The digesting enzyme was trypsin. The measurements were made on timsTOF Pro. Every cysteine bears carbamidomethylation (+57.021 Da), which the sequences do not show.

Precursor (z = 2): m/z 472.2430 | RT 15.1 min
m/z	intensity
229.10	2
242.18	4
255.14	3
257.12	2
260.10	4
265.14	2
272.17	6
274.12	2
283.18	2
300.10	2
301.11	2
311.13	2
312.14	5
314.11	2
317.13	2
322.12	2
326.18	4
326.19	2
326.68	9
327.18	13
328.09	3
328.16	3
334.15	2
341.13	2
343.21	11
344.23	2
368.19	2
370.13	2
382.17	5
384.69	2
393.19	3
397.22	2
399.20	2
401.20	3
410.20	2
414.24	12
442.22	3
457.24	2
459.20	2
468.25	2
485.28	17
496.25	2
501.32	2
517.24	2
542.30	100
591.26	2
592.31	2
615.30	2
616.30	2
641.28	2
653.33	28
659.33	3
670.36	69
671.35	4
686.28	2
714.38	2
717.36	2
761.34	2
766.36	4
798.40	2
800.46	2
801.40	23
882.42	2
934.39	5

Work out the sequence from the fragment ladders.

Charge 2+ and m/z 472.2430 put the neutral mass of the precursor at 942.471 Da.

Reading the y ions from the C-terminus, with water plus a proton (19.018) as the start:
y2 272.17: +253.15 = a gap, perhaps P + R
y3 343.21: +71.04 = A
y4 414.24: +71.03 = A
y5 485.28: +71.04 = A
y6 542.30: +57.02 = G
y7 670.36: +128.06 = Q
y8 801.40: +131.04 = M
Between the last y ion and the whole peptide (MH+): 142.08 = possibly A + A

b ions in order from the N-terminus, measured from a proton (1.007):
b(n) 274.12: +273.11 = a gap, perhaps C(+57.02) + L/I, or S + W
b(n) 459.20: +185.08 = a gap, perhaps A + N, or G + Q

These steps get as far as [142.08]MQGAAA[253.15], leaving the gaps open.

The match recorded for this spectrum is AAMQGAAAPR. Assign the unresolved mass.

142.08 = AA (calculated 142.074)
253.15 = PR (calculated 253.154)
Total: 942.471 Da calculated, 942.471 Da from the precursor.

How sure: 0.99
Peak assignments: y2 = 272.17, y3 = 343.21, y4 = 414.24, y5 = 485.28, y6 = 542.30, y7 = 670.36, y8 = 801.40, y8^2 = 401.20, b3 = 274.12, b5 = 459.20, y2-17 = 255.14, y3-17 = 326.18, y4-17 = 397.22, y5-17 = 468.25, y7-17 = 653.33, internal QGA = 257.12, internal MQG = 317.13, internal QGAA = 328.16